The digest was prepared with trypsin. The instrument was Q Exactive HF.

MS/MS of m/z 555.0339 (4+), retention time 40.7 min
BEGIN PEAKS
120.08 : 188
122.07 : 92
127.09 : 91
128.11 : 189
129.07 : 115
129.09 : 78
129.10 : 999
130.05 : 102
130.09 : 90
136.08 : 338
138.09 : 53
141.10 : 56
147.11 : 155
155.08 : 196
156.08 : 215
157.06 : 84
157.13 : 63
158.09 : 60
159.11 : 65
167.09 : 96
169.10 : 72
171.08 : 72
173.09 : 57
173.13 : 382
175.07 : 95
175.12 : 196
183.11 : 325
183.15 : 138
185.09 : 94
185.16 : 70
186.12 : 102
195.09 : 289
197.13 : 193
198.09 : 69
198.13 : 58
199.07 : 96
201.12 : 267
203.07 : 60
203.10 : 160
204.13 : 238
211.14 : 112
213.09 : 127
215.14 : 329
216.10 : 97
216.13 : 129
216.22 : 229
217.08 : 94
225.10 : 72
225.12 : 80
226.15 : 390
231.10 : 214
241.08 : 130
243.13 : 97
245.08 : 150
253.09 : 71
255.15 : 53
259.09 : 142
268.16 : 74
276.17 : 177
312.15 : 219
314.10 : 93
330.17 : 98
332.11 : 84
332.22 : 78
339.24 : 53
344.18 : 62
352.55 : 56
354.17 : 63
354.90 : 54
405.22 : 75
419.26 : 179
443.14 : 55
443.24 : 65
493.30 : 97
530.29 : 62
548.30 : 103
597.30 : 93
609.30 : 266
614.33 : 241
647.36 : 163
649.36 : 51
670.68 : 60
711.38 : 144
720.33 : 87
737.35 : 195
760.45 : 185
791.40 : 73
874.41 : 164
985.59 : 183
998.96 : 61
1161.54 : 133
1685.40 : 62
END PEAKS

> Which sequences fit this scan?
VTEIESDEEEAPKLVESKGK
ID confidence: 99%
Close rivals: none

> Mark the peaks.
mz,ion
147.11,y1
204.13,y2
332.22,y3
419.26,y4
548.30,y5
647.36,y6
760.45,y7
985.59,y9
493.30,y9++
201.12,b2
330.17,b3
443.24,b4
129.10,y1-H2O
130.09,y1-NH3
186.12,y2-H2O
530.29,y5-H2O
649.36,y12-NH3++
183.11,b2-H2O
312.15,b3-H2O
720.33,b13-H2O++
173.13,a2
314.10,internal ESD-H2O
332.11,internal ESD
339.24,internal PKL

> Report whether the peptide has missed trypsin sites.
2, after K13 and K18.

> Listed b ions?
b2, b3 and b4.

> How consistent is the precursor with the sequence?
theoretical_mz=555.0338; error=+0.2 ppm.